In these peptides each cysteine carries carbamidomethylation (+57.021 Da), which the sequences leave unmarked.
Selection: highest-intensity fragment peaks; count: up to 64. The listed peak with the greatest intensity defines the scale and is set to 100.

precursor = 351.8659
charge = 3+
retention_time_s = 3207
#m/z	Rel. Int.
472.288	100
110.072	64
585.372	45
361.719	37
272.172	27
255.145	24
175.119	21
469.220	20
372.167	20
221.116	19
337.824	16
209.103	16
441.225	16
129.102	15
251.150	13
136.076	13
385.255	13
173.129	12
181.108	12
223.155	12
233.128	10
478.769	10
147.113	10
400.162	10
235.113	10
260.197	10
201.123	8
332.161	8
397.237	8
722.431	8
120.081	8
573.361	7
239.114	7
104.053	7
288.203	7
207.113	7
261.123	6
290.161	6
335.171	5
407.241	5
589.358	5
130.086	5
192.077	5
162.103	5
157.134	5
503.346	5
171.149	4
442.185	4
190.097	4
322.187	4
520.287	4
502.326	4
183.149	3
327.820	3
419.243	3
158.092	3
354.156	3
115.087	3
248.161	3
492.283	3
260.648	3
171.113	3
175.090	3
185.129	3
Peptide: PYAHISIPR
P(correct): 99%
Precursor mass error: -0.8 ppm; Explained intensity: 71%; Organism: Homo sapiens; Measured neutral mass: 1052.576 Da; Residues whose order the peaks leave open: none
Assignments: imm(H) = 110.072, imm(Y) = 136.076, y1-NH3 = 158.092, IS-CO internal = 173.129, y1 = 175.119, AH-CO internal = 181.108, IS internal = 201.123, AH internal = 209.103, HI-CO internal = 223.155, a2 = 233.128, b4++ = 235.113, HI internal = 251.150, y2-NH3 = 255.145, b2 = 261.123, y2 = 272.172, AHI internal = 322.187, b3 = 332.161, b6++ = 335.171, y6++ = 361.719, YAH internal = 372.167, y3 = 385.255, y7++ = 397.237, a4 = 441.225, b4 = 469.220, y4 = 472.288, y8++ = 478.769, y5 = 585.372, y6 = 722.431

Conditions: The sample comes from Homo sapiens. The sample: material: saliva; clinical group: healthy; fraction: 2. Fragmentation used: HCD.